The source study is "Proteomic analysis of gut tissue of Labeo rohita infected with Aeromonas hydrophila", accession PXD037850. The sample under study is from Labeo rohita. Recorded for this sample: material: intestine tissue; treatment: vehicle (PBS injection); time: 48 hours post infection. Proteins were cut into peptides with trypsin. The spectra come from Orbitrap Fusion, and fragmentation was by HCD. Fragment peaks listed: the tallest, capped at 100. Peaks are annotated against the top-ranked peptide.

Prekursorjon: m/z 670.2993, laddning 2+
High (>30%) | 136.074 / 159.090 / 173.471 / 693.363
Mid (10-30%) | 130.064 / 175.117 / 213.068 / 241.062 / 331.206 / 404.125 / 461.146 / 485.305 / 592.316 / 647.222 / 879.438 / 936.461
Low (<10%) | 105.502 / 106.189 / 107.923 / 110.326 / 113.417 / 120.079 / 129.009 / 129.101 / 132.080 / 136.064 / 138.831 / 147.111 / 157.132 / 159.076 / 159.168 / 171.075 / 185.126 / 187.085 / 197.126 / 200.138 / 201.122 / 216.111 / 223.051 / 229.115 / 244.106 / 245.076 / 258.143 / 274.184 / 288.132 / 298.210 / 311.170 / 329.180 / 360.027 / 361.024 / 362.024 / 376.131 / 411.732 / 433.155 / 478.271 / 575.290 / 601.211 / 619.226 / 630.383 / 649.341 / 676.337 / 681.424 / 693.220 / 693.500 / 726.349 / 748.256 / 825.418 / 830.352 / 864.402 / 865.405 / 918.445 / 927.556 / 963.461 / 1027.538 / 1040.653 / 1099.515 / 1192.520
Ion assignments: {"120.079": "F immonium", "136.074": "Y immonium", "159.090": "W immonium", "175.117": "y1+", "213.068": "a2+", "216.111": "int(GW-CO)", "223.051": "b2-H2O+", "241.062": "b2+", "244.106": "int(GW)", "274.184": "y2+", "288.132": "int(WT)", "331.206": "y3+", "376.131": "a3+", "404.125": "b3+", "461.146": "b4+", "478.271": "y4+", "575.290": "y5-NH3+", "592.316": "y5+", "619.226": "a5+", "647.222": "b5+", "676.337": "y6-NH3+", "693.363": "y6+", "879.438": "y7+", "918.445": "y8-H2O+", "936.461": "y8+", "1099.515": "y9+"}
Best hit: C(+39.99)PYGWTNFGVR
Confidence: 75%
Other contenders: something else (prob. 25%)
Observed mass: 1338.584 Da